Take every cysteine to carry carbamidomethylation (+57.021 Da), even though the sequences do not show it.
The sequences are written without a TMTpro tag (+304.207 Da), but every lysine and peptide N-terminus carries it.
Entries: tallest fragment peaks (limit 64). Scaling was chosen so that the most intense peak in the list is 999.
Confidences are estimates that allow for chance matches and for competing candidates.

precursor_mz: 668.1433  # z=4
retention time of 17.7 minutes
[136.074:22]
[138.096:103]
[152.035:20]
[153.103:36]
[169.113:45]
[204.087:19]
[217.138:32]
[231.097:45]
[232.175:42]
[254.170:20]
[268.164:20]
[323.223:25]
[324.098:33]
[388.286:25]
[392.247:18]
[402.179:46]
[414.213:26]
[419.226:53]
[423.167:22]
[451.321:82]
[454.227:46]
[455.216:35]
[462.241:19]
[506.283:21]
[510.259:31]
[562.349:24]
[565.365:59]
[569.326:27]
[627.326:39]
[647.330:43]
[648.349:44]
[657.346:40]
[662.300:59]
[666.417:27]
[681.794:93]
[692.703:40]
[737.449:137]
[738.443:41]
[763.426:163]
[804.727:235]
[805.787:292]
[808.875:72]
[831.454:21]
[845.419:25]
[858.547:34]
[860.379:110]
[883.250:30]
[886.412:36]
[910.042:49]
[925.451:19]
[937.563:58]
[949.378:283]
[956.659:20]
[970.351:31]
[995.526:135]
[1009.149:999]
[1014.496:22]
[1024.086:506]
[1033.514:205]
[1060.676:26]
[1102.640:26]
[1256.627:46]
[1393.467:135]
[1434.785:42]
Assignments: y(1) 451.32; y(5) 937.56; b(2) 565.37; b(3) 666.42; b(4) 737.45; b(7) 1060.68; immonium Y 136.07
Best hit: IFTALPLGNPIYQMLELK
ID confidence: fairly confident, 90%
Alternatives: none close
PTMs: only the fixed ones; Theoretical neutral mass: 2668.5523 Da; Precursor mass error: -3.1 ppm; Intensity explained: 8%; Backbone bonds with an ion: 6 of 17; Observed mass: 2668.544 Da; Stretches of unproven order: I1-F2, L5-L7, G8-Q13, M14-L17

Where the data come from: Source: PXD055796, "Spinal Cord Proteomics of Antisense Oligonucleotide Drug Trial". Organism(s): Homo sapiens. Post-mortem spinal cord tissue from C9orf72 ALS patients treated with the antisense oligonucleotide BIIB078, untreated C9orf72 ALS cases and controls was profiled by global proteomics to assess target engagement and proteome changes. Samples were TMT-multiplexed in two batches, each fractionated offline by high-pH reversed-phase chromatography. Sample details: run type: fraction series; material: spinal cord tissue; extract: high-pH reversed-phase peptide fraction; fraction: 62. Enzyme: trypsin. Acquired on Orbitrap Astral with HCD.